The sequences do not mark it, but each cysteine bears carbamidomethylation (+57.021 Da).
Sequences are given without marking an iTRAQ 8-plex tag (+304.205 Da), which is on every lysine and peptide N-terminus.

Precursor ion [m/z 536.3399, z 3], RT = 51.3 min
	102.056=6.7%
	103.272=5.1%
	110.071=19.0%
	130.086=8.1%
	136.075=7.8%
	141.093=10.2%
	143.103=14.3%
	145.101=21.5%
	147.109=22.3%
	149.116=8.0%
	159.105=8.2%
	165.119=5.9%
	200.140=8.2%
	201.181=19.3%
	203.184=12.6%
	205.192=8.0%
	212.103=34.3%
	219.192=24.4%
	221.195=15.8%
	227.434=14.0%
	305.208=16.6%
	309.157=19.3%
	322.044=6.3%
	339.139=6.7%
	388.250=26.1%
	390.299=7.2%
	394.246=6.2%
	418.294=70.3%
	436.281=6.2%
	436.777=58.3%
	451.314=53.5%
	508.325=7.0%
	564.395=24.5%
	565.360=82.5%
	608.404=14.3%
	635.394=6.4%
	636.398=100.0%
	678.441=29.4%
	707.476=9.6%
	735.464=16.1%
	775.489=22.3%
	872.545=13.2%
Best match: LFAVPPNLK (prob. 99%)
Mods: only the fixed ones
Error: -5.5 ppm
Matched intensity: 65%
Backbone bonds with an ion: 8 of 8
Matched peaks: 451.314 is y(1) | 564.395 is y(2) | 678.441 is y(3) | 775.489 is y(4) | 388.250 is y(4)^2 | 872.545 is y(5) | 436.777 is y(5)^2 | 418.294 is b(1) | 565.360 is b(2) | 636.398 is b(3) | 735.464 is b(4) | 390.299 is a(1) | 608.404 is a(3) | 212.103 is int. PN | 305.208 is intact tag

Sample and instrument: Organism(s): Capra hircus. Sample details: strain: Anhui white goat; material: ovary; itraq mix: prepubertal and pubertal ovaries. Digestion of the proteins employed trypsin. The spectra were recorded on Q Exactive HF.